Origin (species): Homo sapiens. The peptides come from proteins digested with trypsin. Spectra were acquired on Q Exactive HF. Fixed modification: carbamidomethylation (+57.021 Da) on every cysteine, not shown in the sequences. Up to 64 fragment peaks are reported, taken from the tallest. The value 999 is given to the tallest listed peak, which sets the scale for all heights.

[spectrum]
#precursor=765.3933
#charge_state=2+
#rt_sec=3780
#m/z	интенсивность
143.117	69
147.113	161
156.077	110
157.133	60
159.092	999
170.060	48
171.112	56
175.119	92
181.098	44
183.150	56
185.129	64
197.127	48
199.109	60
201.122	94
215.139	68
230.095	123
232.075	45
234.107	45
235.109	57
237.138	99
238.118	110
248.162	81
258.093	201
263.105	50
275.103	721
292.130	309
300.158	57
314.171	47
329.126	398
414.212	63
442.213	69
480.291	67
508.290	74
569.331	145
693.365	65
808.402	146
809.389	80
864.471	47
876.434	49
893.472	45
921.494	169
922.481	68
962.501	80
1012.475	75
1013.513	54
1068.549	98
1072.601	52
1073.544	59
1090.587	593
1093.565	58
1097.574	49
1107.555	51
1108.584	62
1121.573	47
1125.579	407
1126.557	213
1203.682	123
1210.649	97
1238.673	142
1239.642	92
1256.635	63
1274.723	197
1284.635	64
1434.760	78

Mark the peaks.
159.09 (imm. W) | 201.12 (b2) | 292.13 (y2) | 508.29 (b5) | 693.37 (b7) | 808.40 (b8) | 921.49 (b9) | 1068.55 (b10) | 1097.57 (a11) | 1107.56 (b11-H2O) | 1125.58 (b11) | 1238.67 (b12)

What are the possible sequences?
LSGLHGQDLFGIWS
Match confidence: almost certain